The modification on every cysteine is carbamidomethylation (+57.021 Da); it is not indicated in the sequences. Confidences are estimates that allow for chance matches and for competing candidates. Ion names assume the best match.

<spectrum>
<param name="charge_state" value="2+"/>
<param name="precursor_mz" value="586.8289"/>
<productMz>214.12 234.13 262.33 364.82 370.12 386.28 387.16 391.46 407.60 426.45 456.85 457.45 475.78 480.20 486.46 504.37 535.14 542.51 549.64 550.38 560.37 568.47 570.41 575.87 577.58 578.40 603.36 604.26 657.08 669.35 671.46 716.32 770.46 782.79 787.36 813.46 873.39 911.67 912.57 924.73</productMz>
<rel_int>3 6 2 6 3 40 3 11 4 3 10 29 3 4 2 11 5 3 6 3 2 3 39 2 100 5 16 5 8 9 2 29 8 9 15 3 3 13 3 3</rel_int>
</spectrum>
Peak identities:
234.13 a2
262.33 b2
386.28 y3
387.16 y3 isotope
391.46 b3
457.45 y4
486.46 b4-H2O
504.37 b4
570.41 y5
577.58 parent-H2O 2+
603.36 b5
604.26 b5 isotope
669.35 y6
716.32 b6
770.46 b7-NH3
782.79 y7
787.36 b7
911.67 y8
912.57 y8 isotope
Best hit: NFELVIAPNR
P(correct): 99%
Modified residues: none | Molecular formula: C53H85N15O15 | Calculated mass: 1171.6350 Da | Protein: Probable alpha/beta-glucosidase agdC (M408DRAFT_328656, A0A0C2XLJ6) | Precursor neutral mass: 1171.643 Da

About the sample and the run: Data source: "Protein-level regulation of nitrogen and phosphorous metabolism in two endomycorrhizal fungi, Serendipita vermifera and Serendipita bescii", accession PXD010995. Sample species: Serendipita vermifera MAFF 305830. The sample: method: 2D LC-MS/MS, LTQ Orbitrap. The proteins underwent trypsin digestion. Fragment masses are of low resolution, good to about 0.5 m/z.